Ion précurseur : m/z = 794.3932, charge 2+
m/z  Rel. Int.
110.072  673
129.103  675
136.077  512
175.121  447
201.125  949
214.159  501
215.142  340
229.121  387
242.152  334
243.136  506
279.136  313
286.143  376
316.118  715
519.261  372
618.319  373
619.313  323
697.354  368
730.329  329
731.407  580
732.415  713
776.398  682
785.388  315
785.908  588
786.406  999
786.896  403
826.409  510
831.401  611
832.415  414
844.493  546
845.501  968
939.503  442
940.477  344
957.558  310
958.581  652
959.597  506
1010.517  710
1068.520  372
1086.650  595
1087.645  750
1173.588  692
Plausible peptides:
1. EGEVYAIETFGSTGK [0.80]
Explained peaks: 697.354 is y7+ | 826.409 is y8+ | 939.503 is y9+ | 1010.517 is y10+ | 1173.588 is y11+ | 316.118 is b3+ | 129.103 is y1-H2O+ | 785.388 is prec-H2O++ | 136.077 is Imm-Y

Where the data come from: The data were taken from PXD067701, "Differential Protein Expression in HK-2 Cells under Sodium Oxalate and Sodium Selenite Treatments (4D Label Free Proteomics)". The sample material stems from Homo sapiens. Enzyme: trypsin. Instrument and fragmentation method: Q Exactive, HCD.